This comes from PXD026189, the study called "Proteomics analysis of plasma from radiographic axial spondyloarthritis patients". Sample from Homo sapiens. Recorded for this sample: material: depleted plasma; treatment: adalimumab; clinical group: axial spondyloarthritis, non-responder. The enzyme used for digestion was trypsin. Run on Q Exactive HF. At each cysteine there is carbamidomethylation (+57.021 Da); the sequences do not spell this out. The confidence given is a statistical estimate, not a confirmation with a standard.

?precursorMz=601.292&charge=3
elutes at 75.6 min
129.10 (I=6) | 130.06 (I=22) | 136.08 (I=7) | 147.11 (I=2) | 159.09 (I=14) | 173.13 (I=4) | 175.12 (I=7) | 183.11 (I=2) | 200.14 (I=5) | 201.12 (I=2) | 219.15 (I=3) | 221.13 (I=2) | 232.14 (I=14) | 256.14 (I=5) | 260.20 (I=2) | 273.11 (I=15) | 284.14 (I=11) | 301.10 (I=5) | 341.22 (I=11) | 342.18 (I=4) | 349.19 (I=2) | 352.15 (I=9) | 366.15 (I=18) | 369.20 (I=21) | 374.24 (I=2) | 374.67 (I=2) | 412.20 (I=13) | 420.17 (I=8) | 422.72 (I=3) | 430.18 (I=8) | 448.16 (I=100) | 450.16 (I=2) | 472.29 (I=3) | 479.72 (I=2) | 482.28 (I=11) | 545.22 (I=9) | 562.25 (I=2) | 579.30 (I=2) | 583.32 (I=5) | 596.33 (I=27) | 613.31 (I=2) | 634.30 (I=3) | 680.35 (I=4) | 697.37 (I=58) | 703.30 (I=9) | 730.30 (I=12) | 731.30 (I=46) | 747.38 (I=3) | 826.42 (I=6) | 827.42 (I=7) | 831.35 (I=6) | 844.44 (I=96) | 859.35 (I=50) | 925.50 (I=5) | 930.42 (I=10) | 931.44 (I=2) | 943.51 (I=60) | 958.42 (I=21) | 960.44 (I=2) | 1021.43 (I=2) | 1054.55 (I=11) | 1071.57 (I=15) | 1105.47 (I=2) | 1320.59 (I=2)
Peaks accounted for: no ion series assigned
Proposed peptide: none found